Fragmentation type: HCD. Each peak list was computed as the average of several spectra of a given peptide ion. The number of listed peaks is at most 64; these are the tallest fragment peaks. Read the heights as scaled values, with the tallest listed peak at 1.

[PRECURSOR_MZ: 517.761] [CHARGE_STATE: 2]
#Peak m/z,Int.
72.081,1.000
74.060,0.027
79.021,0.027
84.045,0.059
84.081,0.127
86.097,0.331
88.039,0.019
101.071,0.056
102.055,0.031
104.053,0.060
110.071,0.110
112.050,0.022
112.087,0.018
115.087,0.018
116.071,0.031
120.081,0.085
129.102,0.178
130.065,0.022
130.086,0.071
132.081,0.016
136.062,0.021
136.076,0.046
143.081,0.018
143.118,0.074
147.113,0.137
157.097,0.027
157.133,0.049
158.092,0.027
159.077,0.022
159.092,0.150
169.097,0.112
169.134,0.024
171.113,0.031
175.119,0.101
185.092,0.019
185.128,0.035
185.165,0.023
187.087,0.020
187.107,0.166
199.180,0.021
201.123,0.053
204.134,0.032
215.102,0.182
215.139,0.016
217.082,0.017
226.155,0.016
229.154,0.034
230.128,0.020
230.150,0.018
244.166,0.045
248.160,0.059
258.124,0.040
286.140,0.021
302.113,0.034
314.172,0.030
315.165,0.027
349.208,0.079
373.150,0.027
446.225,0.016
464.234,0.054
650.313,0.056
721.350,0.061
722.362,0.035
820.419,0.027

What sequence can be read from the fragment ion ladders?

The precursor ion at m/z 517.761 carries charge 2+, so its neutral mass is 1033.507 Da.

Reading from the C-terminal end, the y series starts at water plus a proton (19.018):
y1 147.113: +128.095 = K
y2 248.160: +101.047 = T
y3 349.208: +101.048 = T
y4 464.234: +115.026 = D
y5 650.313: +186.079 = W
y6 721.350: +71.037 = A
y7 820.419: +99.069 = V
Difference between MH+ and the last y ion: 214.10 = a gap that may be D + V (this step gives no order)

The b series is read from the N-terminus and starts from a proton (1.007):
b2 215.102: +214.095 = a gap that may be D + V (this step gives no order)
b3 314.172: +99.070 = V

What the steps support is [214.095]VAWDTTK; they leave the rest open.

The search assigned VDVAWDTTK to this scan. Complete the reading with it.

- VD: calculated 214.095, observed 214.095
Calculated mass 1033.508 Da; observed 1033.507 Da.

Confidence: secure
Fragment annotation:
* 147.113 = y1
* 248.160 = y2
* 349.208 = y3
* 464.234 = y4
* 650.313 = y5
* 721.350 = y6
* 820.419 = y7
* 215.102 = b2
* 314.172 = b3
* 129.102 = y1-H2O
* 130.086 = y1-NH3
* 230.150 = y2-H2O
* 446.225 = y4-H2O
* 187.107 = a2
* 143.118 = internal VA-CO
* 171.113 = internal VA
* 217.082 = internal DT
* 230.128 = internal AW-CO
* 258.124 = internal AW
* 286.140 = internal DVA
* 302.113 = internal WD
* 373.150 = internal AWD
* 72.081 = immonium V
* 74.060 = immonium T
* 84.081 = immonium K-NH3
* 88.039 = immonium D
* 159.092 = immonium W
* 722.362 = y6 iso1